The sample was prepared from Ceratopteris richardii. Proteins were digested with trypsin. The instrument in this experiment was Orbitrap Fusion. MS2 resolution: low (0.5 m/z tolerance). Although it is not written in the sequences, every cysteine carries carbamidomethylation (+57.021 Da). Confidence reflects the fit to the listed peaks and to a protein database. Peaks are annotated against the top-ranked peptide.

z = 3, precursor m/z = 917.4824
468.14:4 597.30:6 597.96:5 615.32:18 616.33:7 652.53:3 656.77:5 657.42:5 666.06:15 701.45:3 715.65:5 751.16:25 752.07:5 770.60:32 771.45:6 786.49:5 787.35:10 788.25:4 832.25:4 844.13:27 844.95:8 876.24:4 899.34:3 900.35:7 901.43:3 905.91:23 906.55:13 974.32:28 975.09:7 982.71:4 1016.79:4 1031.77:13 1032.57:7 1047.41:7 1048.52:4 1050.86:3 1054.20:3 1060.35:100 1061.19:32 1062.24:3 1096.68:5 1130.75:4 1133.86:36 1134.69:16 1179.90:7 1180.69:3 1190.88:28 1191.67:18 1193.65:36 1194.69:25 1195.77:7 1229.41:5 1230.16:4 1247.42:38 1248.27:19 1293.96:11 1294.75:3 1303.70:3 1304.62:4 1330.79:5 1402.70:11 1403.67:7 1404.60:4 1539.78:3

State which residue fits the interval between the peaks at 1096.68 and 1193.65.
That is a gap of 96.97, so it matches proline (P) (residue mass 97.05).

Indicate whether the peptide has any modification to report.
No reportable modification.

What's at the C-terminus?
It is lysine (K).

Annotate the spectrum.
1060.35 [y20^2], 1247.42 [y23^2], 1193.65 [y12], 1133.86 [y21^2], 770.60 [b13-18^2], 1190.88 [y22^2], 974.32 [y18^2], 844.13 [y16^2], 1194.69 [y12 M+1], 751.16 [y15^2], 615.32 [b5-17], 666.06 [y13^2], 1031.77 [y19^2], 1402.70 [b12-18], 787.35 [b7-17], 1047.41 [b9-17], 616.33 [b5-17 M+1], 900.35 [b8-17], 597.30 [y12^2], 1096.68 [y11], 1330.79 [y13], 715.65 [y14^2], 982.71 [y9], 1304.62 [b11-17], 468.14 [b4-17], 788.25 [b7-17 M+1], 1048.52 [b9-17 M+1], 1539.78 [b13-18], 901.43 [b8-17 M+1], 701.45 [y6], 899.34 [b8-18]

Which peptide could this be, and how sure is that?
* QELNFGDLFWAVHPGGPAILNVVEK, 0.99